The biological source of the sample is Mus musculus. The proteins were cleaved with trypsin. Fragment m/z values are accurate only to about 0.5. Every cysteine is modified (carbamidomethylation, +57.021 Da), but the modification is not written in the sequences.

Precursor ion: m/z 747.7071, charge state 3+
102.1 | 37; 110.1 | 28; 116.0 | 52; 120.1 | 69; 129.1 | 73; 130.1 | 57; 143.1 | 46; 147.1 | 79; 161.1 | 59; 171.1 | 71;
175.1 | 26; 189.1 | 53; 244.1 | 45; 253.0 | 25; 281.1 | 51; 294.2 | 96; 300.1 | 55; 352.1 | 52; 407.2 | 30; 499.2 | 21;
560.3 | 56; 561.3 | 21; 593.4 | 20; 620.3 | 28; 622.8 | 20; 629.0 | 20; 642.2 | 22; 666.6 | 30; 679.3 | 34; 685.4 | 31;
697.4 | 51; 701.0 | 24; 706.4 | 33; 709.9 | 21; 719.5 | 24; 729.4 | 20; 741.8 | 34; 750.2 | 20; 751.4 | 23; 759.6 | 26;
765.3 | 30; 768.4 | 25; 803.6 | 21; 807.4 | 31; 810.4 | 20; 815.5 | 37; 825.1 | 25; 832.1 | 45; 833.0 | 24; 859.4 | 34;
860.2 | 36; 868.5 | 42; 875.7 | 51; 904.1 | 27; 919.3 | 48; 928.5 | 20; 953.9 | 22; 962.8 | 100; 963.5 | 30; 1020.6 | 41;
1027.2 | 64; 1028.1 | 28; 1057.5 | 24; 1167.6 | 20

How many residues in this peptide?
Residues: 20.

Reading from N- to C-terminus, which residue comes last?
Lysine, i.e. K.

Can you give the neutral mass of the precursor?
First m/z − 1.00728, then × 3: 2240.099 Da.

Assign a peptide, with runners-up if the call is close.
STESSSGPKREEIMESVLFK (0.99)

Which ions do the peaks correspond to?
y17(2+) 962.8
y2 294.2
y1 147.1
y1-H2O 129.1
F immonium 120.1
y18(2+) 1027.2
a2 161.1
b3-H2O 300.1
b2 189.1
y15(2+) 875.7
y16(2+) 919.3
y14(2+) 832.1
b16(2+) 868.5
prec-H2O(3+) 741.8
y3 407.2
b15(2+) 825.1
b14-H2O(2+) 751.4
y17(3+) 642.2
y13(2+) 803.6
y5 593.4

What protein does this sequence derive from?
Ataxin-2 (Atxn2, O70305), residues 282 to 301.

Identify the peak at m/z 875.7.
m/z 875.7 is assigned as y15(2+), that is, the last 15 residues (SGPKREEIMESVLFK), charge 2+.